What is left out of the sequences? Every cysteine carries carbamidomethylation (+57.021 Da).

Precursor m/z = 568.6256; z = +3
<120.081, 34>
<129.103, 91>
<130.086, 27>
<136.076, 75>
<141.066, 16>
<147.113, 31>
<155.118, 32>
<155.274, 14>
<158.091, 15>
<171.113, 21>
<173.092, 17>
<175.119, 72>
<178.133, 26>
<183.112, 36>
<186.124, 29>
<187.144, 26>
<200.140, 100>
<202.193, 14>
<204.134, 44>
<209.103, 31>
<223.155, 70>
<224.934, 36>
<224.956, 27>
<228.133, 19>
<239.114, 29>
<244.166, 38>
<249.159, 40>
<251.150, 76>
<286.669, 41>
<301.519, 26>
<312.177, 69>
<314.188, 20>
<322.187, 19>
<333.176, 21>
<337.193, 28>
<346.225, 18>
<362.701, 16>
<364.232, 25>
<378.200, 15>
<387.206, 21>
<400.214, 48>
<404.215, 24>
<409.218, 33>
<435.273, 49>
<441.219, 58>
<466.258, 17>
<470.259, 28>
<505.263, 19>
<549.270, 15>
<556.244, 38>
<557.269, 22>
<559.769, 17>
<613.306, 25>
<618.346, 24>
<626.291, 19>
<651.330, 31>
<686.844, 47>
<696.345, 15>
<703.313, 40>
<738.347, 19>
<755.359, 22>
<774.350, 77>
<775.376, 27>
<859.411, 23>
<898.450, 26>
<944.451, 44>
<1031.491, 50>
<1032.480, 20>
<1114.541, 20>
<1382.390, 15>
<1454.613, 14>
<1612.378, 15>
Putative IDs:
1. HLLAHTSGLAFDEHR - 99%
Modified residues: none | Formula: C75H114N24O22 | Calculated mass: 1702.8540 Da | Mass error: +0.6 ppm | Bonds covered: 13 of 14 | Organism: Streptomyces peucetius | Observed mass: 1702.855 Da | Order taken from the database: H1-L2
Fragment ions: y(1) (175.119), y(2) (312.177), y(3) (441.219), y(4) (556.244), y(5) (703.313), y(6) (774.350), y(8) (944.451), y(9) (1031.491), b(2) (251.150), b(3) (364.232), b(4) (435.273), b(5)²⁺ (286.669), b(6)²⁺ (337.193), b(8)²⁺ (409.218), y(1)-NH3 (158.091), y(10)-H2O (1114.541), y(11)-H2O²⁺ (626.291), b(3)-H2O (346.225), b(8)-H2O²⁺ (400.214), a(2) (223.155), internal-LAH (322.187), imm(F) (120.081)

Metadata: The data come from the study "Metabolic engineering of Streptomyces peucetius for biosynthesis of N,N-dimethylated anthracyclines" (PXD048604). The sample under study is from Streptomyces peucetius subsp. caesius. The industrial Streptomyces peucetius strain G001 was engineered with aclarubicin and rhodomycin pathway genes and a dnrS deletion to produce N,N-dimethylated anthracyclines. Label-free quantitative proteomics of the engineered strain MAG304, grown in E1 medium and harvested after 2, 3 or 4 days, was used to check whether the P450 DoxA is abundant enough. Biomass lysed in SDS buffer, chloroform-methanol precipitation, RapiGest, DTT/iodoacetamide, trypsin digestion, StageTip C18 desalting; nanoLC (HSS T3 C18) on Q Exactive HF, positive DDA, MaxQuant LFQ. For digestion, trypsin was used. Data were collected with HCD fragmentation on Q Exactive HF.